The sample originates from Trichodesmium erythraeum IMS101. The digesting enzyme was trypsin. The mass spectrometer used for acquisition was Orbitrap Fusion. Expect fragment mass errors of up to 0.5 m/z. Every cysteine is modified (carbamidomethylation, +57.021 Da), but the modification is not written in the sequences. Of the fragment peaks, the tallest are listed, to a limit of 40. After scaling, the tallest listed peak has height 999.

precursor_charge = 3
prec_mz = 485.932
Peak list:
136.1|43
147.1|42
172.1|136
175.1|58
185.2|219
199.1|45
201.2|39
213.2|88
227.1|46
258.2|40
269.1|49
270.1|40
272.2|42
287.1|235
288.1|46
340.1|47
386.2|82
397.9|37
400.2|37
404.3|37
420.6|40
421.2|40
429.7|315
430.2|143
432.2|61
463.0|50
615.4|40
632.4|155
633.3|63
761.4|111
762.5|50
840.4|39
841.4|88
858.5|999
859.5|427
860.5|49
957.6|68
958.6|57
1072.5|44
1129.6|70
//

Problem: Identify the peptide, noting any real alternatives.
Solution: IVNGDVPESLKER
Estimated confidence: almost certain

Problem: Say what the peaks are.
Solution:
- y7, 858.5
- y7 13C, 859.5
- y7²⁺, 429.7
- y2-NH3 or y7³⁺, 287.1
- a2, 185.2
- y5, 632.4
- y6, 761.4
- b2, 213.2
- y7-NH3, 841.4
- y10, 1129.6
- y8, 957.6
- y5 13C, 633.3
- y3, 432.2
- y1, 175.1
- y6 13C, 762.5
- y9, 1072.5
- y5-NH3, 615.4
- y7-H2O, 840.4

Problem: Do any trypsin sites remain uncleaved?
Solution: 1, located after K11.